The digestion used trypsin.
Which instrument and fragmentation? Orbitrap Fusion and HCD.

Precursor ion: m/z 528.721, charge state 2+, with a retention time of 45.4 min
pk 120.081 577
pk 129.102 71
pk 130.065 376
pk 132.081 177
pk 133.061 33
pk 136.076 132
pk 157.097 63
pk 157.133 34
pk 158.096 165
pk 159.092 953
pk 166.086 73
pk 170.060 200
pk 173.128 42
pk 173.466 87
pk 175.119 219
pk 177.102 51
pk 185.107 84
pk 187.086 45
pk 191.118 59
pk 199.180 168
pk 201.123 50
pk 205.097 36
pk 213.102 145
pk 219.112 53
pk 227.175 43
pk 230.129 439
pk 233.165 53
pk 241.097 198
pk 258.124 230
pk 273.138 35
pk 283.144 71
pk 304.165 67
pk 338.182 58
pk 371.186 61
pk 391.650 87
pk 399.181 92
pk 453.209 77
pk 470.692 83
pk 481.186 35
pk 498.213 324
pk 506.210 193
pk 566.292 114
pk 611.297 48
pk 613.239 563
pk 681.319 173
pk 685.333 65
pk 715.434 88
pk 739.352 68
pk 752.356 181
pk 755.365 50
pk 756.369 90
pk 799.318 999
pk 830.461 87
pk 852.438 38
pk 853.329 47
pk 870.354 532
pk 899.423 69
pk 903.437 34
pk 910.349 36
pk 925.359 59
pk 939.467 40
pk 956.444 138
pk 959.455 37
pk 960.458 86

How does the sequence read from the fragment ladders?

The precursor's neutral mass is 1055.427 Da, given m/z 528.721 and charge 2+.

We read the y series from the C-terminus, starting from water plus a proton (19.018):
y1 175.119: +156.101 = R
y2 338.182: +163.063 = Y
y3 498.213: +160.031 = C(+57.02)
y4 613.239: +115.026 = D
y5 799.318: +186.079 = W
y6 870.354: +71.036 = A
From the last y ion to the whole peptide (MH+): 186.08 = W

With a calculated mass of 1055.428 Da, WAWDC[+57.0215]YR is the matched peptide.

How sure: confident
Peak annotations:
136.08  immonium Y
159.09  immonium W
175.12  y1
230.13  a2
258.12  b2
338.18  y2
391.65  y5-NH3++
481.19  y3-NH3
498.21  y3
613.24  y4
799.32  y5
853.33  y6-NH3
870.35  y6
Probable co-eluting peptide: VGFADLYDR/2 at m/z 528.26, with b2 157.10, b3 304.17, y3 453.21, y4 566.29, y5 681.32, y6 752.36, y7 899.42, y8 956.44